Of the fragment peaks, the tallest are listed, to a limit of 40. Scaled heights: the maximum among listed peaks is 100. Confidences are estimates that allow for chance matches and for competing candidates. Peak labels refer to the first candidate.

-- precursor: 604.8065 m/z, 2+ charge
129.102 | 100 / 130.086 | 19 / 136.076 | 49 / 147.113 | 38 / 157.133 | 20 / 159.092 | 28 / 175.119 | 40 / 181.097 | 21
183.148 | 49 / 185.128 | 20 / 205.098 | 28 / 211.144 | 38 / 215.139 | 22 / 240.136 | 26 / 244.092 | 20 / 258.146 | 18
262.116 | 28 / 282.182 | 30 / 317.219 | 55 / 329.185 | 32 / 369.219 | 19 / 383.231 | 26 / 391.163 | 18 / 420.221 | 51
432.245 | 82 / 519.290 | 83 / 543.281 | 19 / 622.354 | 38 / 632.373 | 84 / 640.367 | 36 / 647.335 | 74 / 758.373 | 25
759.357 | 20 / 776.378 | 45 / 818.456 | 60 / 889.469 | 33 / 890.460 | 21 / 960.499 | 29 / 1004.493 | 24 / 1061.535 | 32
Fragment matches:
y1	175.119
y4	420.221
y5	519.290
y6	632.373
y7	818.456
y10	1061.535
b2	205.098
b3	262.116
b4	391.163
int GGE	244.092
immonium W	159.092
Ranked matches: {"FGGEWLVSSAR": "99%"}
PTMs: none | Molecular formula: C55H81N15O16 | Monoisotopic mass: 1207.5986 Da | Bonds covered: 8 of 10 | Organism: Cupriavidus metallidurans | Measured neutral mass: 1207.598 Da | Order not shown by the fragments: S8-A10

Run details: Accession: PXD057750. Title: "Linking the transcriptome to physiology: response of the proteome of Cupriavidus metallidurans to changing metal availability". This one is from Cupriavidus metallidurans CH34. Recorded for this sample: medium: Tris-buffered mineral salt medium with sodium gluconate. The protein sample was treated with trypsin for digestion. MS instrument: Orbitrap Exploris 480 | fragmentation: HCD.